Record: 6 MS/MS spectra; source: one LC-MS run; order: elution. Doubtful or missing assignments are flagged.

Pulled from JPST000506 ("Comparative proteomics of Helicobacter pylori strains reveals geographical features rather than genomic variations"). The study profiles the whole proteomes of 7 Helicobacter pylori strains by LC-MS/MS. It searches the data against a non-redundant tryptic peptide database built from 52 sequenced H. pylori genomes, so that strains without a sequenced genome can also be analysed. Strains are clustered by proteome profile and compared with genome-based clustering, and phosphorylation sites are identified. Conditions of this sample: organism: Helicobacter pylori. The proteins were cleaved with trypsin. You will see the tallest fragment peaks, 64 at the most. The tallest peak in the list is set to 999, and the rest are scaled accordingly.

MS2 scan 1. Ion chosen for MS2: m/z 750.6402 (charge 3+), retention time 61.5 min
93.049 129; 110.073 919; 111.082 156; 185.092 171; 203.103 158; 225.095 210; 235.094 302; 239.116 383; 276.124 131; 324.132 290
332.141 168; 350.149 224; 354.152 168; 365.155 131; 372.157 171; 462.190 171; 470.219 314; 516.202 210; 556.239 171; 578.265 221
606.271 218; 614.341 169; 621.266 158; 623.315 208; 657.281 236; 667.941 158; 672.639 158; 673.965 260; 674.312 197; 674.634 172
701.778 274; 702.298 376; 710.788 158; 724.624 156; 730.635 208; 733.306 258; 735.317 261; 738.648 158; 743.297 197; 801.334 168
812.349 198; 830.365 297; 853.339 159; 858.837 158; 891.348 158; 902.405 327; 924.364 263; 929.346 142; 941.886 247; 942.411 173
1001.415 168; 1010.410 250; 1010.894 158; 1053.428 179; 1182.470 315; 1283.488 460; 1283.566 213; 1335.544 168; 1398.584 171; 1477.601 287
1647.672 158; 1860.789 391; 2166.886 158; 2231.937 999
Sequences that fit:
1. TEHTHSHHTEEAESVGSHSE and a sodium ion in place of a proton (+21.982 Da), position not fixed by the fragments	90%
Fragment assignments:
110.073 imm(H)
203.103 a2
235.094 y2
350.149 b3-H2O
372.157 y3
516.202 y5
606.271 b5
701.778 y13-H2O++
702.298 y7
710.788 y13++
812.349 b7-H2O
830.365 b7
853.339 y8
858.837 b15-H2O++
891.348 y16++
924.364 y9
941.886 y17++
1001.415 y18-H2O++
1010.410 y18++
1053.428 y10
1182.470 y11
1283.488 y12
1860.789 b17-H2O

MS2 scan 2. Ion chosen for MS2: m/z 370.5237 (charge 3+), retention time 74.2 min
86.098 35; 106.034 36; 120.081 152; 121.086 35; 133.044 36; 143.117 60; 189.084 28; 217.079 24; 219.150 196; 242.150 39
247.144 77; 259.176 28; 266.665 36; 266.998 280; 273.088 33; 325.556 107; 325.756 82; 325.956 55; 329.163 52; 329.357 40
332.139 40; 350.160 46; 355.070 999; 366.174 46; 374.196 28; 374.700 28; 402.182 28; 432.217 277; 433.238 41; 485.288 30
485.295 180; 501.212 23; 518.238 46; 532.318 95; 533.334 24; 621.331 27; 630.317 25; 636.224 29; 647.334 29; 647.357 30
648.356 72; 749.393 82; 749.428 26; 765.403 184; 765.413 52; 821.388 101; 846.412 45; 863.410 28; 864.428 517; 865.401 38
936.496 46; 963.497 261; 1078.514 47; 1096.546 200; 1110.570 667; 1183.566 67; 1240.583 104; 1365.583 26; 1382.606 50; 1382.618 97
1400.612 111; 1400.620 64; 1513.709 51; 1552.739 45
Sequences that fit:
1. FVDTN(deam)TQRK	35%
2. something else	65%
Fragment assignments:
120.081 imm(F)
121.086 imm(F) isotope
219.150 a2
247.144 b2
266.665 y4++
374.700 y6++
432.217 y7++
532.318 y4
630.317 y5-NH3
647.357 y5
846.412 y7-NH3
863.410 y7

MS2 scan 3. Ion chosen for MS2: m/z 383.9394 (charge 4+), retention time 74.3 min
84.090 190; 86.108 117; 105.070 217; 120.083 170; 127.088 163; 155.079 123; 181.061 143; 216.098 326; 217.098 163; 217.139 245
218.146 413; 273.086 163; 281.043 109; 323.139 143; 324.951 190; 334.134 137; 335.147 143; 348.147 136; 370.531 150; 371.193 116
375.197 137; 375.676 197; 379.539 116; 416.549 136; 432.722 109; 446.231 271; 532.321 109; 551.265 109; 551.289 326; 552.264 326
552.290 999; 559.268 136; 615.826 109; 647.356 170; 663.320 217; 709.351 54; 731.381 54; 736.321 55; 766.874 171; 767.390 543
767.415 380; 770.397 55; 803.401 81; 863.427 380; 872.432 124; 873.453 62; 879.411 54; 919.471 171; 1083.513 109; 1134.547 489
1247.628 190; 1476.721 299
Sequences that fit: not identified

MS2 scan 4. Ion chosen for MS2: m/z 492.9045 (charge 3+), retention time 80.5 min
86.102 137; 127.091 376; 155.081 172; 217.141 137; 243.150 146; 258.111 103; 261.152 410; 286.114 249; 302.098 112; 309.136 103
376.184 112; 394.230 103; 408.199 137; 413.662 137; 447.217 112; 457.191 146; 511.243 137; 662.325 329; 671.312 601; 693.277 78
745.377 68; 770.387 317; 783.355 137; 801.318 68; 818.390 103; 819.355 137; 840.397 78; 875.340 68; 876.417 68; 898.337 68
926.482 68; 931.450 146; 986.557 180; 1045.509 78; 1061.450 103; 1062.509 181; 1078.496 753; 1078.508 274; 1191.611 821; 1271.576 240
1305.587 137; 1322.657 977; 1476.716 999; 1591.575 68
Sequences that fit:
1. GPMIGNHVSHAN(deam)NK	95%
Calculated monoisotopic mass: 1475.6939 Da
Precursor mass error: -1.5 ppm
Fragment assignments:
155.081 b2
261.152 y2
376.184 y3
408.199 GNHV internal
447.217 y4
511.243 y9++
671.312 y6
770.387 y7
876.417 b9-NH3
1078.508 y10
1305.587 y12-NH3

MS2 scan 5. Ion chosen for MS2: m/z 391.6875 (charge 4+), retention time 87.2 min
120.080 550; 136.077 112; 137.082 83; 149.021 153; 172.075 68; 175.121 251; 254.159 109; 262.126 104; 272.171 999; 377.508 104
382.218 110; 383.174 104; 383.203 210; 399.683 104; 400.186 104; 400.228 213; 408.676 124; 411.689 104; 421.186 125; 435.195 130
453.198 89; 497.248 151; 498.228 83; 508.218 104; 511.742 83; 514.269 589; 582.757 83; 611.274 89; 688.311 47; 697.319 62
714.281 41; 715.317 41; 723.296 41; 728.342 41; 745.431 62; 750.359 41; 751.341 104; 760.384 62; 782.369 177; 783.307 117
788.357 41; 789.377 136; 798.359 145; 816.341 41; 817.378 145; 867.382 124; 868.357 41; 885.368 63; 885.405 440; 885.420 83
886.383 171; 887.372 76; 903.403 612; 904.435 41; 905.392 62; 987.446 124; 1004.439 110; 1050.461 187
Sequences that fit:
1. (cam)-YKHDGGTSFNQPR	50%
2. YKH(cam)DGGTSFNQPR	15%
3. YK(cam)HDGGTSFNQPR	5%
4. something else	30%
Positional isomers that this scan does not fully resolve.
Fragment assignments for the first candidate:
120.080 imm(F)
136.077 imm(Y)
175.121 y1
254.159 y2-H2O
272.171 y2
382.218 y3-H2O
383.203 y3-NH3
399.683 b7-H2O++
400.186 b7-H2O++ isotope
400.228 y3
497.248 y4-NH3
514.269 y4
582.757 b10++
697.319 b6-H2O
715.317 b6
782.369 prec++
798.359 b7-H2O
885.368 b8-H2O
886.383 b8-NH3
903.403 b8
1050.461 b9

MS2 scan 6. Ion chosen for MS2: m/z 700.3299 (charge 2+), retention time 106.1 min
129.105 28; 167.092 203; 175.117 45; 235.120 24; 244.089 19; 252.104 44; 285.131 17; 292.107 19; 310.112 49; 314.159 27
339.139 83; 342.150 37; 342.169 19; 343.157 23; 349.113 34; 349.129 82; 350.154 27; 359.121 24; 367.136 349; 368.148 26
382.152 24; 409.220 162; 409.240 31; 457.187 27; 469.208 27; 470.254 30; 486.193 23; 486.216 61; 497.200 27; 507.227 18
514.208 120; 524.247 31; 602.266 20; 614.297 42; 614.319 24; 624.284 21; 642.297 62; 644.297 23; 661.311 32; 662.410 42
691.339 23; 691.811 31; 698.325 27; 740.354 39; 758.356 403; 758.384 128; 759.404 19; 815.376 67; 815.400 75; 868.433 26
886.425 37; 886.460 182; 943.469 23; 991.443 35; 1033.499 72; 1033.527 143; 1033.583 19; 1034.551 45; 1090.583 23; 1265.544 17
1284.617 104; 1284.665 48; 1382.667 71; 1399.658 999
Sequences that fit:
1. DGH(cam)FKPHDFSR	60%
2. (cam)-DGHFKPHDFSR	10%
3. something else	30%
Positional isomers that this scan does not fully resolve.
Fragment assignments for the first candidate:
175.117 y1
235.120 PH internal
339.139 a3
349.129 b3-H2O
367.136 b3
409.220 y3
470.254 H(cam)FK internal
507.227 y4-NH3
514.208 b4
524.247 y4
614.297 y9++
624.284 b5-H2O
642.297 b5
661.311 y5
691.811 prec-NH3++
740.354 y6-H2O
758.356 y6
868.433 y7-H2O
886.460 y7
991.443 b8
1033.527 y8
1284.617 y10
1399.658 prec